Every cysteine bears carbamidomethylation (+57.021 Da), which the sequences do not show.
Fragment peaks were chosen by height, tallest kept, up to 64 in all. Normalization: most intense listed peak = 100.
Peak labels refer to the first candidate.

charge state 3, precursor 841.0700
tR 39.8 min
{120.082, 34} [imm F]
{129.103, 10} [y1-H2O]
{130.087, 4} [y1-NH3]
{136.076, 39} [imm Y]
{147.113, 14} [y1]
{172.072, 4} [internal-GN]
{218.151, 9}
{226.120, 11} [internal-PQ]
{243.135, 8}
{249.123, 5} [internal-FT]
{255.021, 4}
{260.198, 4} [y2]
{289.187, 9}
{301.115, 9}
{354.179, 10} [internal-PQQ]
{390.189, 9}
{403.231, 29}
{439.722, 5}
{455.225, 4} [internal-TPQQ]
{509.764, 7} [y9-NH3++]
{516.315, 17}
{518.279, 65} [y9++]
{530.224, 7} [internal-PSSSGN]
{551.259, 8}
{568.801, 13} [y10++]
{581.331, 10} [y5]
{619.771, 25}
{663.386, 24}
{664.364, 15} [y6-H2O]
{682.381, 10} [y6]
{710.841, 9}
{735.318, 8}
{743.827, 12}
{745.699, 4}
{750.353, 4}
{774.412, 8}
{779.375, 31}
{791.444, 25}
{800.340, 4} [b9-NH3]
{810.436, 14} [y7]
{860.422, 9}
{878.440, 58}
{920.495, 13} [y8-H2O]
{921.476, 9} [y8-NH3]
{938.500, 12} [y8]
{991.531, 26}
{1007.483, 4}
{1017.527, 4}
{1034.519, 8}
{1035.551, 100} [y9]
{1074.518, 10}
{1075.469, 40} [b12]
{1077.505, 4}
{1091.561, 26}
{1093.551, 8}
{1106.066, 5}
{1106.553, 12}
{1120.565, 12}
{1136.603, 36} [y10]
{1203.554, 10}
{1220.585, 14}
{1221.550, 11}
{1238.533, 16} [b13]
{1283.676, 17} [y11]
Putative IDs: {"LPSSSGNSSSGNYFTPQQTSSFLK": "90%"}
Chemical formula: C109H165N29O40
Precursor error: +4.5 ppm
Share of listed intensity explained: 53%
Bonds covered: 10 of 23
From protein: Transcription factor SPT20 homolog (SUPT20H, Q8NEM7)
Location: 468-491
Taxon: Homo sapiens
Observed mass: 2520.188 Da
Order not fixed by the main ion series: L1-N12, S20-F22

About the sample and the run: Sample species: Homo sapiens. The protein sample was treated with trypsin for digestion. Note that fragmentation was by HCD.